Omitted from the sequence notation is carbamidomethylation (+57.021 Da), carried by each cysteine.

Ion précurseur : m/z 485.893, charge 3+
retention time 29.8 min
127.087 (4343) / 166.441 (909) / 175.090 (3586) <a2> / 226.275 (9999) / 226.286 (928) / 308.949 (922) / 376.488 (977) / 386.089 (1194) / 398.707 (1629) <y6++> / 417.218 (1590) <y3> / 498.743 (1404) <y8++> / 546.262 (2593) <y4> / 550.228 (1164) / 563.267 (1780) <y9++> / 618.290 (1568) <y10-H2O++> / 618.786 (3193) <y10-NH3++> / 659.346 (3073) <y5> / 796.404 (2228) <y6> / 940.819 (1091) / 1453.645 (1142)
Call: AMQEAEHLENQR [firm, 99%]
Modifications: none; Molecular formula: C58H94N20O22S; Theoretical neutral mass: 1454.6572 Da; Matched intensity: 50%; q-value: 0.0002; Protein's organism: Chlamydomonas reinhardtii; Precursor neutral mass: 1454.657 Da; Order taken from the database: A1-Q3, A5-E6, N10-R12

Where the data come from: The study covers Synechocystis sp. PCC 6803 and Chlamydomonas reinhardtii. Sample conditions: extract: co-immunoprecipitation eluate, in-gel trypsin digest. Proteins were digested with trypsin. Fragmentation technique: HCD.